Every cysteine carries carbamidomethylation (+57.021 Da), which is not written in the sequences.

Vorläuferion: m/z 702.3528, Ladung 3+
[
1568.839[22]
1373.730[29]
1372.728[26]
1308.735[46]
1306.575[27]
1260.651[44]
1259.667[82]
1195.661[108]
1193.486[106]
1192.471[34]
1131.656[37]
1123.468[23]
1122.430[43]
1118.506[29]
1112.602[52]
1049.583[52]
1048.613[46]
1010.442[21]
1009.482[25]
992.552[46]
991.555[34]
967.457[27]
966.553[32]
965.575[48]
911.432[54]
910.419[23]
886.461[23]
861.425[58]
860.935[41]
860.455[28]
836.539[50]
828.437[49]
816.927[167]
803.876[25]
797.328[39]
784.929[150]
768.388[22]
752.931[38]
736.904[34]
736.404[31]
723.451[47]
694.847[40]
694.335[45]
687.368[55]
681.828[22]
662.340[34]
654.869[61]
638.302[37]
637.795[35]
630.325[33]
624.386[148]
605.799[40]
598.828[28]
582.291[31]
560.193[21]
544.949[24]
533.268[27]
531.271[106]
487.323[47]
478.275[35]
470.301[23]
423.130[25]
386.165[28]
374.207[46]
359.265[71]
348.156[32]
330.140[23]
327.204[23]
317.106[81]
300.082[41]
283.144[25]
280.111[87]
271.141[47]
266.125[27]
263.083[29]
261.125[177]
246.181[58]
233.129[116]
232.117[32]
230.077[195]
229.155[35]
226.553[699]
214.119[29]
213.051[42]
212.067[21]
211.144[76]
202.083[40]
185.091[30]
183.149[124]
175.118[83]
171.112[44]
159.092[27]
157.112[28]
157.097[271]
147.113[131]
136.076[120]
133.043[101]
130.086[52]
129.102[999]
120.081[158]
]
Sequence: GVNDSPYIM(ox)M(ox)ELVHQLVK 0.99
Monoisotopic mass: 2104.0333 Da; Precursor mass error: +1.6 ppm; Intensity explained: 44%; Backbone bonds with an ion: 16 of 17; Source protein: L-lysine 2,3-aminomutase (Ferpe_0541, H9UAY6); Protein positions: 266-283; Organism: Fervidobacterium pennivorans; Observed mass: 2104.037 Da; Residues the ladder does not order: G1-V2
Annotated peaks: {"a2": 129.102, "b2": 157.097, "y13++": 816.927, "y13-CH4SO++": 784.929, "y5": 624.386, "y1": 147.113, "immonium Y": 136.076, "y10": 1259.667, "int. NDS": 317.106, "y3": 359.265, "y2": 246.181, "y9": 1112.602, "y1-NH3": 130.086, "y7": 836.539, "y8": 965.575, "y6": 723.451, "b3": 271.141, "y4": 487.323, "y9-CH4SO": 1048.613, "int. PYI": 374.207, "y11-CH4SO": 1308.735, "int. LVHQ": 478.275, "y2-NH3": 229.155, "y12-CH4SO++ 13C": 736.904, "y10++": 630.325, "int. SPY": 348.156, "y12-CH4SO++": 736.404, "y11 13C": 1373.730, "y14++": 860.455, "b4": 386.165, "y11": 1372.728, "y4-NH3": 470.301, "y13-CH4SO": 1568.839, "y12++": 768.388}

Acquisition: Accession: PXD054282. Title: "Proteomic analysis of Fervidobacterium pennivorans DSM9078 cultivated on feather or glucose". The material is from Fervidobacterium pennivorans DSM 9078. The sample: strain: DSM 9078; genome: CP003260. Digestion of the proteins employed trypsin. The instrument in this experiment was Orbitrap Exploris 480.